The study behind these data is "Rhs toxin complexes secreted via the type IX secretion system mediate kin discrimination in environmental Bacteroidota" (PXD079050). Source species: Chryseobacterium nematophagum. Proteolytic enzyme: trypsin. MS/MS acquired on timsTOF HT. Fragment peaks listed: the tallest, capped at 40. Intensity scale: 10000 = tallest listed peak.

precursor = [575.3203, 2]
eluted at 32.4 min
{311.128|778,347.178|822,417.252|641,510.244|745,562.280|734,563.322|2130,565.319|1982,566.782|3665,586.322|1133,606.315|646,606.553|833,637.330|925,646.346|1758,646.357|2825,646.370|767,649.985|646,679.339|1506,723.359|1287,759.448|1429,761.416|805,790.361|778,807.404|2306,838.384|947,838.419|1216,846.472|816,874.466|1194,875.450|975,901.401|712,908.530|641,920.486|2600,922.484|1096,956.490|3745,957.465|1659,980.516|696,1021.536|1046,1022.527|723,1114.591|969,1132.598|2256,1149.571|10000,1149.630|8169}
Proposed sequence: KTLQDFIER, confident, 99%
Modifications: none
Molecular formula: C51H84N14O16
Calculated monoisotopic mass: 1148.6190 Da
Cleavages seen: 7 of 8
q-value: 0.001
Protein: Pantothenate synthetase (panC, A0A3M7TJQ2)
Protein positions: 8-16
Observed mass: 1148.626 Da
Assignments: 417.252 y3, 586.322 b5, 679.339 y5, 807.404 y6, 846.472 b7, 920.486 y7, 1021.536 y8, 1149.630 prec